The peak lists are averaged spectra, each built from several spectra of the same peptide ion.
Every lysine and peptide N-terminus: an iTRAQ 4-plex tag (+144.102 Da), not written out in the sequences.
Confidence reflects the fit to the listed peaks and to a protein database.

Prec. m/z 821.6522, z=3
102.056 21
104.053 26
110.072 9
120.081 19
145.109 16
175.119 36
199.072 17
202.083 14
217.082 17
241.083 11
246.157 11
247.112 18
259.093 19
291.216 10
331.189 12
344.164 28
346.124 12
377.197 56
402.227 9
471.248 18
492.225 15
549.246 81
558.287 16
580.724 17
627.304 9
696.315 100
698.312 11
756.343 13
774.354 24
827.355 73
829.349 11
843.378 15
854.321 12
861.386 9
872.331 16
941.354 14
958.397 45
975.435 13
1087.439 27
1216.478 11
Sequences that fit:
1. WAS[Phospho]SSESNSSEEMMFGDMAR [likely, 65%]
2. WASS[Phospho]SESNSSEEMMFGDMAR [unlikely, 25%]
Organism: Mus musculus
What each peak is for the leading candidate: imm. E (102.06), imm. M (104.05), imm. F (120.08), intact tag (145.11), y1 (175.12), internal-SE-H2O (199.07), internal-SN (202.08), internal-SE (217.08), internal-EE-H2O (241.08), y2 (246.16), internal-EE (259.09), b1 (331.19), internal-SEE (346.12), y3 (377.20), b2 (402.23), b3-H3PO4 (471.25), y4 (492.23), y5 (549.25), y6 (696.32), b6-H3PO4 (774.35), y7 (827.36), b6-H2O (854.32), b7-H3PO4 (861.39), b6 (872.33), b7-H2O (941.35), y8 (958.40), b8-H3PO4 (975.44), y9 (1087.44), y10 (1216.48)

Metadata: The sample originates from Mus musculus. MS/MS fragmentation: HCD.